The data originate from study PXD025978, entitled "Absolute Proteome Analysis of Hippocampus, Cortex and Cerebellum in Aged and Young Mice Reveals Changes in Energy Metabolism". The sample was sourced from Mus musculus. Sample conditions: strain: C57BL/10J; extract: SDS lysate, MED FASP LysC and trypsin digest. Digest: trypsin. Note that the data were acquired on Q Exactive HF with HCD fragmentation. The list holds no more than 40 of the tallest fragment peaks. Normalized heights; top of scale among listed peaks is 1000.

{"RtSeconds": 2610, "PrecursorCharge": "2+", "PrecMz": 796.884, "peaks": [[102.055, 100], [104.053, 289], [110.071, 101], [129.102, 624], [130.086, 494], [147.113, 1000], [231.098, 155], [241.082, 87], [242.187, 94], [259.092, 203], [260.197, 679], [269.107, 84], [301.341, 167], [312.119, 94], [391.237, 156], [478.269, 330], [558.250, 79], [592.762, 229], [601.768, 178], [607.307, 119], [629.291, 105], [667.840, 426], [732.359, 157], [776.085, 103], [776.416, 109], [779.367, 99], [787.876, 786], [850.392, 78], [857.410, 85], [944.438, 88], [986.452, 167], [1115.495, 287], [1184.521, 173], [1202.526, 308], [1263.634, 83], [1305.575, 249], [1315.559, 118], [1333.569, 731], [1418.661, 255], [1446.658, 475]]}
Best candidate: EEAGSLRNEESMLK [0.99]
Explained intensity: 92%; Backbone bonds with an ion: 10 of 13; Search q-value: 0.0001; From protein: G protein-regulated inducer of neurite outgrowth 1 (Gprin1, Q3UNH4); Protein positions: 122-135; Taxon: Mus musculus; Precursor neutral mass: 1591.753 Da
Annotated peaks:
  102.055 a1
  104.053 imm. M
  129.102 y1-H2O
  130.086 y1-NH3
  147.113 y1
  231.098 a2
  241.082 b2-H2O
  242.187 y2-H2O
  259.092 b2
  260.197 y2
  312.119 b3-H2O
  391.237 y3
  478.269 y4
  558.250 b10^2
  592.762 b11-H2O^2
  601.768 b11^2
  607.307 y5
  667.840 y12^2
  732.359 y13^2
  787.876 parent-H2O^2
  850.392 y7
  857.410 b8
  986.452 b9
  1115.495 b10
  1184.521 b11-H2O
  1202.526 b11
  1263.634 y11
  1305.575 a12
  1315.559 b12-H2O
  1333.569 b12
  1418.661 a13
  1446.658 b13